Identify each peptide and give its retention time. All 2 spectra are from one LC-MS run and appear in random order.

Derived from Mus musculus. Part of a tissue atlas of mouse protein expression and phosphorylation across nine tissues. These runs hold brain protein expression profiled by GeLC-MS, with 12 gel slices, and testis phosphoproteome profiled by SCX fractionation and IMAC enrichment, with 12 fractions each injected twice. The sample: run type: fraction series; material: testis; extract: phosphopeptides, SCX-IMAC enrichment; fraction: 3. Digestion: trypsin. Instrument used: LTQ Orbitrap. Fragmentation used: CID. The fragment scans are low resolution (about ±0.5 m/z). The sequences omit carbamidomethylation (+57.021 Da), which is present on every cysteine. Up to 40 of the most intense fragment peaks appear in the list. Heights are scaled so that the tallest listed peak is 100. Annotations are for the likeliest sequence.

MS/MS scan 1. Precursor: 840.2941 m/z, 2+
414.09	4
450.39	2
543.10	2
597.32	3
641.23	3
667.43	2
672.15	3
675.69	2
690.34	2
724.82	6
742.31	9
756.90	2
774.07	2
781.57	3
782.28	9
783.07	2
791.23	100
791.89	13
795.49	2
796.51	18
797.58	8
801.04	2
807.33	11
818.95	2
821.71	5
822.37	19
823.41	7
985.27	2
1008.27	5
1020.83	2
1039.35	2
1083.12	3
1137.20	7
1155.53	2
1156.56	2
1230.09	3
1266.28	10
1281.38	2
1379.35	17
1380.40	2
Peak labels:
414.09,y3
543.10,y4
672.15,y5
801.04,y6
1083.12,y8
1230.09,y9
597.32,b5
1008.27,b8
1137.20,b9
1266.28,b10
1379.35,b11
985.27,y8-H3PO4
1039.35,b9-H3PO4
1281.38,b11-H3PO4
641.23,b11-H3PO4 2+
724.82,b12-H3PO4 2+
791.23,prec-H3PO4 2+
1380.40,b11 13C
Putative peptide: KSAYFS(+79.97)DEEELS(+79.97)D (confidence 98%)
tR = 40.7 min

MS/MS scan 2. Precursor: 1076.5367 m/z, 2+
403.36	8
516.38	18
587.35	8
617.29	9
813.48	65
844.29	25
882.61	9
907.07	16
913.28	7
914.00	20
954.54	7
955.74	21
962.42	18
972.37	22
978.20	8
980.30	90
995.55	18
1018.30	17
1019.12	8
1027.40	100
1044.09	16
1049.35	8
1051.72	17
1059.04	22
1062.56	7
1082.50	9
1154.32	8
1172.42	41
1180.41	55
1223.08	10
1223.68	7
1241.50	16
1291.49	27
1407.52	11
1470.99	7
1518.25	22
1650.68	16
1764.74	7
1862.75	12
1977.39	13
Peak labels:
587.35,y5
813.48,y7
980.30,y8
1180.41,y10
1407.52,y12
1650.68,y14
882.61,y15 2+
955.74,y16 2+
617.29,b5
844.29,b7
972.37,b8
1172.42,b10
1862.75,b16
995.55,y9-H3PO4
1082.50,y10-H3PO4
1291.49,y11-NH3
907.07,y16-H3PO4 2+
954.54,b8-H2O
1241.50,b11-H3PO4
1764.74,b16-H3PO4
1027.40,prec-H3PO4 2+
Putative peptide: IQFLDQVQSLS(+79.97)PEALLDR (confidence 99%)
tR = 60.6 min